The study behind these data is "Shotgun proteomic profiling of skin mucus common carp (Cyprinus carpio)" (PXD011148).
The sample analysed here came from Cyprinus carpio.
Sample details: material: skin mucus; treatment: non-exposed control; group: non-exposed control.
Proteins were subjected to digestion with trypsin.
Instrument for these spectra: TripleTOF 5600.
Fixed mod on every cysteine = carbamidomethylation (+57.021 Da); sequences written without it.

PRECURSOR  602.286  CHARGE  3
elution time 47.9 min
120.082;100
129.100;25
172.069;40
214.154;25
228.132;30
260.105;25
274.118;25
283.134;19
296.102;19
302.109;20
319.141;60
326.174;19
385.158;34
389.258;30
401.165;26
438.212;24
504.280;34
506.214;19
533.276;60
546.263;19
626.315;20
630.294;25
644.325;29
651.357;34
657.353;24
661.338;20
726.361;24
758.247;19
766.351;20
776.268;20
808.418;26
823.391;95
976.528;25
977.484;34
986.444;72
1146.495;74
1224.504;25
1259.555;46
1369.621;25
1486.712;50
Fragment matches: 120.082: imm F; 172.069: b2; 302.109: b3-17; 319.141: b3; 326.174: y5(2+); 389.258: y3; 504.280: y4; 546.263: b5; 630.294: y10(2+); 651.357: y5; 823.391: y7; 986.444: y8; 1146.495: y9; 1259.555: y10; 1369.621: y11-18; 1486.712: y12
Candidate: NGFVQLCYGDFDKNK (prob. 0.90)
Modifications: only the fixed ones
Elemental formula: C80H117N21O25S
Calculated monoisotopic mass: 1803.8250 Da
Explained intensity: 55%
Bonds covered: 9 of 14
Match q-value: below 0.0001
Precursor neutral mass: 1803.836 Da
Order not shown by the fragments: N1-G2, V4-Q5, G9-D10, K13-K15